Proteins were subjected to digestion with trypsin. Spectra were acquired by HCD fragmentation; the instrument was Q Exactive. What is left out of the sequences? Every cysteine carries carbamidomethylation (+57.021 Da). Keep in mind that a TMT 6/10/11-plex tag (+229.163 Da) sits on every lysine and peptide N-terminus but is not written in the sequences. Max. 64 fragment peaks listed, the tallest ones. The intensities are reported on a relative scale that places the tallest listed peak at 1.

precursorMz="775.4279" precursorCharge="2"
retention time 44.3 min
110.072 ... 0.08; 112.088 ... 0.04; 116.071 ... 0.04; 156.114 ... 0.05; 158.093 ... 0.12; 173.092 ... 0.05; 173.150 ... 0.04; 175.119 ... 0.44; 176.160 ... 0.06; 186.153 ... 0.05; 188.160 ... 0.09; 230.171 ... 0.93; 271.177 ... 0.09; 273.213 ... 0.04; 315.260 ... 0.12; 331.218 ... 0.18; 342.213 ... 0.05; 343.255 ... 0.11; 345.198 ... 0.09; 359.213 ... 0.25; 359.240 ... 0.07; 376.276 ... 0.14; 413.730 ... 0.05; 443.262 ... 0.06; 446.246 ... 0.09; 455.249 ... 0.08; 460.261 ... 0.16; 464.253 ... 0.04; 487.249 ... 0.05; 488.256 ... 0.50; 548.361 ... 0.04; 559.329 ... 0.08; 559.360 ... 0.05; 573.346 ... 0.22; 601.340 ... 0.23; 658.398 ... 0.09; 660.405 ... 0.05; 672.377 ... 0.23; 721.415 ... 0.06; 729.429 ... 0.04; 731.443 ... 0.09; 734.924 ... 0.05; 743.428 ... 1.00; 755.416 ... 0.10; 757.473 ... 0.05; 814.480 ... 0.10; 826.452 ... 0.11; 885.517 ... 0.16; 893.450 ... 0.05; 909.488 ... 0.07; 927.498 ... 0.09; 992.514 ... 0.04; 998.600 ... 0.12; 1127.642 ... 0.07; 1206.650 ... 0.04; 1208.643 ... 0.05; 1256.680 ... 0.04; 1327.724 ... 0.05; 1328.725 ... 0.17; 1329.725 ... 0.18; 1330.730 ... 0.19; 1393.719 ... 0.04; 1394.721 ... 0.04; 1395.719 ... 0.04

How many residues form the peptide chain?
It contains 12 residues.

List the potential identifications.
1) EEIAM[Oxidation]ATVTALR (0.99)

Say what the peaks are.
175.119 [y1], 359.240 [y3], 559.360 [y5], 660.405 [y6], 731.443 [y7], 359.213 [b1], 488.256 [b2], 601.340 [b3], 672.377 [b4], 158.093 [y1-NH3], 271.177 [y2-NH3], 342.213 [y3-NH3], 443.262 [y4-NH3], 814.480 [y8-CH4SO], 885.517 [y9-CH4SO], 998.600 [y10-CH4SO], 1127.642 [y11-CH4SO], 755.416 [b5-CH4SO], 826.452 [b6-CH4SO], 927.498 [b7-CH4SO], 331.218 [a1], 460.261 [a2], 573.346 [a3], 743.428 [precursor-CH4SO²⁺], 112.088 [immonium R-NH3], 230.171 [cleaved tag]

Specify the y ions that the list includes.
y1, y3, y5, y6 and y7.

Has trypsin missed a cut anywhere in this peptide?
Missed sites: 0.